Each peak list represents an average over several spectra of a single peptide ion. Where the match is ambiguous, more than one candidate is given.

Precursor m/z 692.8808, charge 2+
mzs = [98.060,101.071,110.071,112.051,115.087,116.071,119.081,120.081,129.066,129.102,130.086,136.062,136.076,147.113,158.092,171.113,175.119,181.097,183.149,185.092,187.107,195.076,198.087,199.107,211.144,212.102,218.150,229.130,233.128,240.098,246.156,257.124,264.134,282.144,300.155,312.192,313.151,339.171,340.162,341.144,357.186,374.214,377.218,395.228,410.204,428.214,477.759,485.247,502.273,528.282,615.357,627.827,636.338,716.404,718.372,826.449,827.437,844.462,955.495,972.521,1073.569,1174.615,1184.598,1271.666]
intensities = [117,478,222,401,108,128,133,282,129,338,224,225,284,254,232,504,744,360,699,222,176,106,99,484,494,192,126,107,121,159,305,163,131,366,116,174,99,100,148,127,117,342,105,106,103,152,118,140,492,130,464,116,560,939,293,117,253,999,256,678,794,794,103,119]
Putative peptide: LPTTQQTLQQAR - secure, 99%
Formula: C58H101N19O20 | Monoisotopic mass: 1383.7470 Da | From protein: 4-alpha-glucanotransferase (malQ, P15977) | Taxon: Escherichia coli
Fragment matches: immonium Q at 101.071, y1-NH3 at 158.092, internal PT-CO at 171.113, y1 at 175.119, internal PT-H2O at 181.097, a2 at 183.149, internal PT at 199.107, b2 at 211.144, y2-NH3 at 229.130, y2 at 246.156, internal QQ at 257.124, internal PTT-H2O at 282.144, internal PTT at 300.155, b3 at 312.192, y3-NH3 at 357.186, y3 at 374.214, b4-H2O at 395.228, internal PTTQ at 428.214, y8-H2O++ at 477.759, y4-NH3 at 485.247, y4 at 502.273, y9-H2O++ at 528.282, y5 at 615.357, y11-NH3++ at 627.827, y11++ at 636.338, y6 at 716.404, y7-H2O at 826.449, y7-NH3 at 827.437, y7 at 844.462, y8-NH3 at 955.495, y8 at 972.521, y9 at 1073.569, y10 at 1174.615, y11 at 1271.666

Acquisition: The sample comes from Escherichia coli. The fragmentation method was HCD.